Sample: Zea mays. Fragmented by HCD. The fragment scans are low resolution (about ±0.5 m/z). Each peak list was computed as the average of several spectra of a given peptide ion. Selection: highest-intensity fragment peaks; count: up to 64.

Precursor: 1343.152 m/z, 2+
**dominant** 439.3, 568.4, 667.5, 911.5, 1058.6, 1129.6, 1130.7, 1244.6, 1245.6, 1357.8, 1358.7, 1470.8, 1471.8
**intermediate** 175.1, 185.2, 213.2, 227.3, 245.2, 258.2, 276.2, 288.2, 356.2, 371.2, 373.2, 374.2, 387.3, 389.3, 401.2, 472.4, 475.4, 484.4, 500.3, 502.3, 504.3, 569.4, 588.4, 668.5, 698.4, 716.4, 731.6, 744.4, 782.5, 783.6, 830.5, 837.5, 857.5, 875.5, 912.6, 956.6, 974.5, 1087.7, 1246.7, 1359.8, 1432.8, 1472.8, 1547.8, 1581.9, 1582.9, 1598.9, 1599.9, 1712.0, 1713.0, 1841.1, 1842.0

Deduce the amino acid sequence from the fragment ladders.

Charge 2+ and m/z 1343.152 put the neutral mass of the precursor at 2684.289 Da.

y ions: C-terminus first, starting mass water plus a proton (19.018):
y1 175.1: +156.1 = R
y2 276.2: +101.1 = T
y3 439.3: +163.1 = Y
y4 568.4: +129.1 = E
y5 667.5: +99.1 = V
y6 782.5: +115.0 = D
y7 911.5: +129.0 = E
y8 1058.6: +147.1 = F
y9 1129.6: +71.0 = A
y10 1244.6: +115.0 = D
y11 1357.8: +113.2 = L/I
y12 1470.8: +113.0 = L/I
y13 1598.9: +128.1 = K/Q
y14 1712.0: +113.1 = L/I
y15 1841.1: +129.1 = E
From the final y ion to the whole peptide (MH+): 844.2 = an open gap

b series, reading in from the N-terminus, initial value a proton (1.007):
b2 213.2: +212.2 = maybe D + P, or L/I + V; order not shown
b4 401.2: +188.0 = maybe G + M, or S + T; order not shown
b5 500.3: +99.1 = V
b7 716.4: +216.1 = maybe C + L/I, or D + T, or E + S; order not shown
b9 974.5: +258.1 = tentatively E + E
b10 1087.7: +113.2 = L/I

From b 716.4, y 1841.1 and the neutral mass: 128.8 = E

These singly charged ions give only part of the sequence: (212.2 Da)(188.0 Da)V(216.1 Da)EEL(K/Q)LLDAFEDVEYTR. Read L as L or I.

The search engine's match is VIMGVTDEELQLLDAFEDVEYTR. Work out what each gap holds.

VI weighs 212.152, for the gap of 212.2.
MG weighs 188.062, for the gap of 188.0.
TD weighs 216.075, for the gap of 216.1.
Whole peptide: calculated 2684.289 Da, measured 2684.289.

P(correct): 0.99
Fragment assignments: 175.1 -> y1 | 185.2 -> a2 | 213.2 -> b2 | 258.2 -> y2-H2O | 276.2 -> y2 | 401.2 -> b4 | 439.3 -> y3 | 472.4 -> a5 | 500.3 -> b5 | 568.4 -> y4 | 569.4 -> y4+i | 667.5 -> y5 | 668.5 -> y5+i | 698.4 -> b7-H2O | 716.4 -> b7 | 782.5 -> y6 | 783.6 -> y6+i | 911.5 -> y7 | 912.6 -> y7+i | 956.6 -> b9-H2O | 974.5 -> b9 | 1058.6 -> y8 | 1087.7 -> b10 | 1129.6 -> y9 | 1130.7 -> y9+i | 1244.6 -> y10 | 1245.6 -> y10+i | 1357.8 -> y11 | 1358.7 -> y11+i | 1470.8 -> y12 | 1471.8 -> y12+i | 1581.9 -> y13-NH3 | 1582.9 -> y13-NH3+i | 1598.9 -> y13 | 1712.0 -> y14 | 1713.0 -> y14+i | 1841.1 -> y15 | 1842.0 -> y15+i